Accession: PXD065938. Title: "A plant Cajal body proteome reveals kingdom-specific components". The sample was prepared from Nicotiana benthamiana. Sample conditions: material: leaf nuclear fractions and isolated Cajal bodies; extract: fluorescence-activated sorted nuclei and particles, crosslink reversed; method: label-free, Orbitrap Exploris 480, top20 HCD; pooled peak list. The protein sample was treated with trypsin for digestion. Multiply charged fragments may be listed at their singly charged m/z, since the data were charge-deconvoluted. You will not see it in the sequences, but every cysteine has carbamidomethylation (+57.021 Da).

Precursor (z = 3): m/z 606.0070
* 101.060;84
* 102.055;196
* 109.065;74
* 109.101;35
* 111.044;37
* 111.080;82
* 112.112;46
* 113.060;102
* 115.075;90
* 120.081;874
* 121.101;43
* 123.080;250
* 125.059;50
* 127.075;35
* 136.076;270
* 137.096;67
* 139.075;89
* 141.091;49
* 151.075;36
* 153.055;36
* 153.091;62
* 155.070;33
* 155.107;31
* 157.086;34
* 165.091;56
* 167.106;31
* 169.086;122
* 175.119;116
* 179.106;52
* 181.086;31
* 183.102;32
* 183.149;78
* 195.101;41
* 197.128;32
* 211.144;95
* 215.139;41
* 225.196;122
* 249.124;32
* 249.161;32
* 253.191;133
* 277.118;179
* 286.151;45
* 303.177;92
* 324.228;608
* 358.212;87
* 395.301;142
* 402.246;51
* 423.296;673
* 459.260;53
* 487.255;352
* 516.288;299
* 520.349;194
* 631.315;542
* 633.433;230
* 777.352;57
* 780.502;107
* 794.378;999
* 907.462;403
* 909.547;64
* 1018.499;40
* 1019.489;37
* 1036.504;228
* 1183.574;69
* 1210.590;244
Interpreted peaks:
175.119: y1
303.177: y2
402.246: y3
516.288: y4
631.315: y5
794.378: y6
907.462: y7
1036.504: y8
1183.574: y9
253.191: b2
324.228: b3
423.296: b4
520.349: b5
633.433: b6
780.502: b7
909.547: b8
286.151: y2-17
777.352: y6-17
1018.499: y8-18
112.112: a1
225.196: a2
395.301: a4
183.149: int. PL-28
197.128: int. VP
211.144: int. PL
249.124: int. FE-28
277.118: int. FE
358.212: int. PLF
487.255: int. PLFE
102.055: imm E
120.081: imm F
136.076: imm Y
Sequences that fit:
1) [+26.0157]-LLAVPLFELYDNVQR: 90%
PTMs: an acetaldehyde adduct on the N-terminus
Matched intensity: 78%
Cleavages seen: 13 of 14
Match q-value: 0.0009
Observed mass: 1814.999 Da